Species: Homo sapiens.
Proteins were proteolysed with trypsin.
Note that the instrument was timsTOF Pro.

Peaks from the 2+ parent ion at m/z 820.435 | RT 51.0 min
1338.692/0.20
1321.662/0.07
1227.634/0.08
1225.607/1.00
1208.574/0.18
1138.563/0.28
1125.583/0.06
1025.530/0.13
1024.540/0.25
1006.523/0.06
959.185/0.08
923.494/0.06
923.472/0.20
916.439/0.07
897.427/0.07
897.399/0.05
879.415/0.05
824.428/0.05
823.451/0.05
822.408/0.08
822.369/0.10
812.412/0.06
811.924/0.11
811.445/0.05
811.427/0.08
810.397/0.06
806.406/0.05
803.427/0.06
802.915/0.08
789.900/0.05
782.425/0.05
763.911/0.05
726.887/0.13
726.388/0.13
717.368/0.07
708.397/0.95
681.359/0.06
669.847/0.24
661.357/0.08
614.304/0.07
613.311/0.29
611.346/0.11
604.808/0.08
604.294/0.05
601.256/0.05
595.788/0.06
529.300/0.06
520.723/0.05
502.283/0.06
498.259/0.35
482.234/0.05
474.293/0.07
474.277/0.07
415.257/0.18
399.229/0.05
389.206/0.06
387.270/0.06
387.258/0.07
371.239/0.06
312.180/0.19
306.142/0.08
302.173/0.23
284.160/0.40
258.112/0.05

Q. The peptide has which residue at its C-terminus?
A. Arginine, symbol R.

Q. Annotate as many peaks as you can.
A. {"b3-H2O": 284.16, "b3": 302.17, "y2": 312.18, "b4": 415.26, "a5": 474.29, "y3": 498.26, "b5": 502.28, "y10-H2O++": 604.29, "y4": 611.35, "y10++": 613.31, "y11++": 669.85, "y5": 708.40, "b7": 717.37, "y12++": 726.39, "y12++ isotope": 726.89, "precursor-H2O++": 811.43, "precursor-NH3++": 811.92, "y7": 923.49, "y8-H2O": 1006.52, "y8": 1024.54, "b11-NH3": 1125.58, "y9": 1138.56, "y10-NH3": 1208.57, "y10": 1225.61, "y11-NH3": 1321.66, "y11": 1338.69}

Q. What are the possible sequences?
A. STIISNTTNPIWHR 0.99

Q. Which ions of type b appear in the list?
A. b3, b4, b5 and b7.